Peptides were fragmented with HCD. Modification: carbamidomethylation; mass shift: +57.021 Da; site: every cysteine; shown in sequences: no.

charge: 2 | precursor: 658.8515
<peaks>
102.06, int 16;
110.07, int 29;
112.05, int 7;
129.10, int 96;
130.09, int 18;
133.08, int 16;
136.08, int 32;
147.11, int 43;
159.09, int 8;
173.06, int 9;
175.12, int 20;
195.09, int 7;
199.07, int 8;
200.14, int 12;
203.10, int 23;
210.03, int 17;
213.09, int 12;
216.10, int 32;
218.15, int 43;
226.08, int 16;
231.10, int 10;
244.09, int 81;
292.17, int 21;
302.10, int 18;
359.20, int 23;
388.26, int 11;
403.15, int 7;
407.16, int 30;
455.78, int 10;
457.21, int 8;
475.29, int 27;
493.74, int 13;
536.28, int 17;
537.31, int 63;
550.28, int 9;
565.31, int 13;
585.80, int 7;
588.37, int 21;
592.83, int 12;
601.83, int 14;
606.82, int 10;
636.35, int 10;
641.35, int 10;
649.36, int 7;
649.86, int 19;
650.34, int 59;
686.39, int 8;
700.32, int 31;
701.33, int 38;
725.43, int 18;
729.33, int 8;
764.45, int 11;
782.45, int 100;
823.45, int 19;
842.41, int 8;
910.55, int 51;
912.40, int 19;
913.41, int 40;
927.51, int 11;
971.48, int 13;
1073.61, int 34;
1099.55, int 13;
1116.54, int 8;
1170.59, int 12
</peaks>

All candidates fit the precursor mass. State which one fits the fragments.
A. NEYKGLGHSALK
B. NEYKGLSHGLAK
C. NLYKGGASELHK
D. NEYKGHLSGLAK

D: NEYKGHLSGLAK. The b and y ion matches total 13 for A, 17 for B, 4 for C and 20 for D.

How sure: 99%
Assigned peaks: 147.11 is y1, 218.15 is y2, 388.26 is y4, 475.29 is y5, 588.37 is y6, 725.43 is y7, 782.45 is y8, 910.55 is y9, 455.78 is y9^2, 1073.61 is y10, 537.31 is y10^2, 601.83 is y11^2, 244.09 is b2, 407.16 is b3, 729.33 is b6, 493.74 is b9^2, 1099.55 is b10, 550.28 is b10^2, 1170.59 is b11, 585.80 is b11^2, 129.10 is y1-H2O, 130.09 is y1-NH3, 200.14 is y2-H2O, 764.45 is y8-H2O, 592.83 is y11-H2O^2, 226.08 is b2-H2O, 216.10 is a2, 650.34 is precursor-NH3^2, 195.09 is int. GH, 292.17 is int. YK, 102.06 is imm E, 110.07 is imm H, 136.08 is imm Y